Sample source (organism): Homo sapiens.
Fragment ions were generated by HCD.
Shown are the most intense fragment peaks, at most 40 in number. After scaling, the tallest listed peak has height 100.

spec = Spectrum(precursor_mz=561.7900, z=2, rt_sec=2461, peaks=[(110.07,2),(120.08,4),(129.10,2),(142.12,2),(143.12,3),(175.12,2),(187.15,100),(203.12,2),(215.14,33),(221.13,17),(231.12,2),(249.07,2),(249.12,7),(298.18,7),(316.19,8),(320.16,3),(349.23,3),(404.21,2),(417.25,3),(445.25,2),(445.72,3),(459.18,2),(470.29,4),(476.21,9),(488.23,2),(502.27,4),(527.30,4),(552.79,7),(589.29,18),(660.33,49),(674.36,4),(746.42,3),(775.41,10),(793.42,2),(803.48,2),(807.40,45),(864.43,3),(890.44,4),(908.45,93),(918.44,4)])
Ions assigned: 249.07 [y2 +DD]; 476.21 [y4 +RA]; 589.29 [y5 +L]; 660.33 [y6 +A]; 807.40 [y7 +F]; 404.21 [y7++]; 908.45 [y8 +T]; 215.14 [b2 +TL]; 316.19 [b3 +T]; 803.48 [b7]; 459.18 [y4-NH3]; 890.44 [y8-H2O]; 445.72 [y8-H2O++]; 502.27 [y9-H2O++]; 298.18 [b3-H2O]; 445.25 [b4-H2O]; 187.15 [a2]; 552.79 [precursor-H2O++]; 221.13 [internal TF-CO]; 231.12 [internal TF-H2O]; 249.12 [internal TF]; 320.16 [internal TFA]; 120.08 [Imm-F]
Proposed sequence: TLTFALRADD
Confidence in the match: good, 90%
Close rivals: none close
Modifications: none | Molecular formula: C49H79N13O17 | Share of listed intensity explained: 89% | Source protein: m7GpppX diphosphatase (DCPS, Q96C86) | Taxon: Homo sapiens | Order not shown by the fragments: T1-L2